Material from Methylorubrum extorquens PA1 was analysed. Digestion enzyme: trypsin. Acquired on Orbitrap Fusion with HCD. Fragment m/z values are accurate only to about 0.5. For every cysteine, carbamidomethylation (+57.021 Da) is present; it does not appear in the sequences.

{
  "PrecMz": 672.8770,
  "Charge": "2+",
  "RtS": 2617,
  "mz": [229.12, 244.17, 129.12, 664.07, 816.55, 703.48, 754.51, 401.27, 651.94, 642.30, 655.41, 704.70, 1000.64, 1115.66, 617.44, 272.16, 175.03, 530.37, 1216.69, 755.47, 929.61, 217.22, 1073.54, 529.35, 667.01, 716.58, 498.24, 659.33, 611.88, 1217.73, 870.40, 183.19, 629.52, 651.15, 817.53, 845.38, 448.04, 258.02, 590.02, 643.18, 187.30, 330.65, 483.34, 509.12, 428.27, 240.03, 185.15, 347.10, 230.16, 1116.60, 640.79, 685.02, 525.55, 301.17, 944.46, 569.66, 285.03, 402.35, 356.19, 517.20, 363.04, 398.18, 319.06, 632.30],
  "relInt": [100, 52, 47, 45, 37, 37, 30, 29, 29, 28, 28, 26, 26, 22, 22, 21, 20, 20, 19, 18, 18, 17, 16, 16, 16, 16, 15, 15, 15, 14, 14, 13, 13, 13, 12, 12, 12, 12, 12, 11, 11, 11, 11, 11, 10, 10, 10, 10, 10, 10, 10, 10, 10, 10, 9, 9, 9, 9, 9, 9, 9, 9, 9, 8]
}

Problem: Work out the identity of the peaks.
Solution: y1+ = 175.03; y6+ = 703.48; y7+ = 816.55; y8+ = 929.61; y9+ = 1000.64; y10+ = 1115.66; y11+ = 1216.69; b2+ = 230.16; b5+ = 529.35; b6+ = 642.30; b4-H2O+ = 398.18; precursor-H2O++ = 664.07; b6+ M+1 = 643.18; y7+ M+1 = 817.53; y10+ M+1 = 1116.60; y11+ M+1 = 1217.73

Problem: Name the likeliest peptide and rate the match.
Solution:
#1 KTDALLSQIAER, very high

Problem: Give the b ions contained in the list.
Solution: b2, b5 and b6.

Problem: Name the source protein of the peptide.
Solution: Ferritin-like domain-containing protein (KEC54_20385, A0AAX3WBF3), residues 146 to 157 (not unique: other genes encoding it, 2).

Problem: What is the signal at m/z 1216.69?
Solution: At m/z 1216.69 the ion is y11+, which denotes the last 11 residues (TDALLSQIAER), charge 1+.

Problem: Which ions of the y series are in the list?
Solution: y1, y6, y7, y8, y9, y10 and y11.